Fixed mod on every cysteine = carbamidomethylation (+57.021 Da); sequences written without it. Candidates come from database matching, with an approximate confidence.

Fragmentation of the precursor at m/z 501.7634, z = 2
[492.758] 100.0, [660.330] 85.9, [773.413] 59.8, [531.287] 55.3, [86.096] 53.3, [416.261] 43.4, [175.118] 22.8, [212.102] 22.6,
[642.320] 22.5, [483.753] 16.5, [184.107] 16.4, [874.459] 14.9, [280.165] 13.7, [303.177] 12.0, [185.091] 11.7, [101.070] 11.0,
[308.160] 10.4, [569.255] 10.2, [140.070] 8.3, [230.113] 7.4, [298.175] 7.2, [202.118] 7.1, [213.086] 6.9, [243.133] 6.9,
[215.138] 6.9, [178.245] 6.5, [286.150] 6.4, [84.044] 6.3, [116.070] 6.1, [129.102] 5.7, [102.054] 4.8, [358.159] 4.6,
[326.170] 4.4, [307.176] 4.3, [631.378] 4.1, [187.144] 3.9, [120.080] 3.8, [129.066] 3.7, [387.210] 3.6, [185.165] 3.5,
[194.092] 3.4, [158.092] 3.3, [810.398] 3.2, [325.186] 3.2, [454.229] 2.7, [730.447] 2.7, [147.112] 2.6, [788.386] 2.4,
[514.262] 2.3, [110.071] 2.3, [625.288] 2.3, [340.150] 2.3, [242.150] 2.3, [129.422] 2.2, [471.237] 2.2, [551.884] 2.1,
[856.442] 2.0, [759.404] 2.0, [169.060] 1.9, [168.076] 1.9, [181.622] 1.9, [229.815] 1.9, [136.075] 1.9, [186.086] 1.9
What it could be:
  QTIEDLQR [confident, 99%]
Modified residues: none; Molecular formula: C41H71N13O16; Monoisotopic mass: 1001.5142 Da; Mass error: -1.9 ppm; Matched intensity: 79%; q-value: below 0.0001; Measured neutral mass: 1001.512 Da; Order not shown by the fragments: none
Peaks accounted for: {"84.044": "imm E-H2O", "86.096": "imm L/I", "101.070": "a1", "102.054": "imm E", "158.092": "y1-NH3", "175.118": "y1", "187.144": "int(TI-CO)", "202.118": "a2", "212.102": "b2-H2O", "213.086": "b2-NH3", "215.138": "int(TI)", "230.113": "b2", "242.150": "int(LQ)", "243.133": "int(IE)", "286.150": "y2-NH3", "303.177": "y2", "325.186": "b3-H2O", "326.170": "b3-NH3", "340.150": "int(IED-H2O)", "358.159": "int(IED)", "387.210": "y6++", "416.261": "y3", "454.229": "b4-H2O", "492.758": "p-H2O++", "514.262": "y4-NH3", "531.287": "y4", "569.255": "b5-H2O", "642.320": "y5-H2O", "660.330": "y5", "773.413": "y6", "810.398": "b7-H2O", "856.442": "y7-H2O", "874.459": "y7"}

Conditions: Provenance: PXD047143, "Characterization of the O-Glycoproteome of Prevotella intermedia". Sample organism: Prevotella intermedia ATCC 25611 = DSM 20706. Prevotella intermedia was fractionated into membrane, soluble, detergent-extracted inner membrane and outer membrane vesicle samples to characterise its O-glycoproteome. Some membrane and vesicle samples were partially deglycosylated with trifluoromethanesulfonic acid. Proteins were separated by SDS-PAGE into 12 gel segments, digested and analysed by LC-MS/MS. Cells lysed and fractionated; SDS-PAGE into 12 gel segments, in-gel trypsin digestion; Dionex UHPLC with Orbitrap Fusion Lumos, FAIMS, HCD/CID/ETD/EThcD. The sample: strain: ATCC 25611. For digestion, trypsin was used. Measured on Orbitrap Fusion Lumos.